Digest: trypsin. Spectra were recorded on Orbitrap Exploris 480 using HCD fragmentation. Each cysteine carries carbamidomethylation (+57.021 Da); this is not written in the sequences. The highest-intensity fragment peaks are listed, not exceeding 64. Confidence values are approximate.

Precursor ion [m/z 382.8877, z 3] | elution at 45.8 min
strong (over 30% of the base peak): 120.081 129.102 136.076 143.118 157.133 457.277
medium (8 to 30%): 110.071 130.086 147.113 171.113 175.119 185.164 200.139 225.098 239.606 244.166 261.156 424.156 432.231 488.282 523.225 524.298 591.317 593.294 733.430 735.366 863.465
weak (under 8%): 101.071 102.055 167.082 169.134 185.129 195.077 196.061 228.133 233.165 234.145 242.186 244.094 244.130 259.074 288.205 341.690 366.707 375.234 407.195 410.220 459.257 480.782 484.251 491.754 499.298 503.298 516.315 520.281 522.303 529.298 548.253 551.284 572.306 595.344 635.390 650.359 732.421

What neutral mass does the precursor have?
The expression (m/z − 1.00728) × 3 evaluates to 1145.641 Da.

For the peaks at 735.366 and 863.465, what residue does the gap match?
Spacing 128.099 -> lysine (K), residue mass 128.095.

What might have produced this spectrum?
VALKYDPVNK, confident

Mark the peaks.
y1 147.113, y2 261.156, y4 457.277, y5 572.306, y6 735.366, y7 863.465, y7^2 432.231, y9^2 524.298, b2 171.113, y1-H2O 129.102, y1-NH3 130.086, y2-NH3 244.130, a2 143.118, internal KYD 407.195, imm. Y 136.076

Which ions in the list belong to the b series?
b2.

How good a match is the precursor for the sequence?
Using the theoretical m/z of 382.8888, one obtains an error of -2.8 ppm.

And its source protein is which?
Small ribosomal subunit protein uS8 (rpsH, A0A139L2R7, Bacteroides intestinalis), residues 60 to 69.